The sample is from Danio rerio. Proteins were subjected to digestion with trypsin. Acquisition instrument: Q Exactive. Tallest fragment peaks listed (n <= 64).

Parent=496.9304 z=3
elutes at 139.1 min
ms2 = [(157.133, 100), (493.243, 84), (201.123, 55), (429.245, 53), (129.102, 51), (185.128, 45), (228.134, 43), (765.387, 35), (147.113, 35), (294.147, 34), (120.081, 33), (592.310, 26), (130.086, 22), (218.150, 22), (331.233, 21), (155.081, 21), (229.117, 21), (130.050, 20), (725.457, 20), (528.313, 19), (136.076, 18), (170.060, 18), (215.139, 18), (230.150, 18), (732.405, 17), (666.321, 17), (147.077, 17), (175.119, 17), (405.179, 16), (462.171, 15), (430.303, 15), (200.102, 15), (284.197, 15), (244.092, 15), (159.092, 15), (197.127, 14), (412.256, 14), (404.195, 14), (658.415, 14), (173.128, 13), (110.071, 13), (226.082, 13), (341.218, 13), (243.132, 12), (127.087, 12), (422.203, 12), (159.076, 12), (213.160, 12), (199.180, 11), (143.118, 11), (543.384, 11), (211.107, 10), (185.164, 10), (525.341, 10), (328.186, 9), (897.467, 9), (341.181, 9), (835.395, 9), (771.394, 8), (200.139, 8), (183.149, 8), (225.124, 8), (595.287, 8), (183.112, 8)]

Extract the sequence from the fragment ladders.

The precursor ion at m/z 496.9304 carries charge 3+, so its neutral mass is 1487.769 Da.

With water plus a proton (19.018) as the starting point, the y ladder from the C-terminus reads:
y1 147.113: +128.095 = K
y2 294.147: +147.034 = M(+15.99)
y3 422.203: +128.056 = Q
y4 493.243: +71.040 = A
y5 592.310: +99.067 = V
y7 835.395: +243.085 = maybe D + Q, or E + N, or G + W; order not shown
Subtracting the last y ion from MH+: 653.38 = a gap of unknown composition

b series (read from the N-terminus; start 1.007, a proton):
b2 185.128: +184.121 = maybe A + L/I; order not shown
b3 284.197: +99.069 = V
b4 412.256: +128.059 = Q
b5 525.341: +113.085 = L/I
b 897.467: +372.126 = a gap of unknown composition

Across the two ladders, b 525.341 to the complement of y 835.395: 129.05 = E

These singly charged ions give only part of the sequence: {184.121}VQLE{243.085}VAQM(+15.99)K. Any L could be I.

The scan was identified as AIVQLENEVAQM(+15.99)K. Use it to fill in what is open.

184.121: AI, 184.121 by calculation
243.085: NE, 243.086 by calculation
Calculated mass 1487.765 Da; observed 1487.769 Da.

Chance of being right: 99%
Peak labels: 157.13 a2 | 493.24 y4 | 429.25 y4-CH4SO | 129.10 y1-H2O | 185.13 b2 | 147.11 y1 | 294.15 y2 | 592.31 y5 | 130.09 y1-NH3 | 528.31 y5-CH4SO | 230.15 y2-CH4SO | 405.18 y3-NH3 | 284.20 b3 | 412.26 b4 | 404.20 y3-H2O | 341.22 internal IVQ | 422.20 y3 | 525.34 b5 | 897.47 b8 | 835.40 y7 | 771.39 y7-CH4SO
Probably co-isolated: WKDSDEADLVLAK [z=3] - 218.15 y2 | 331.23 y3 | 430.30 y4 | 543.38 y5 | 658.42 y6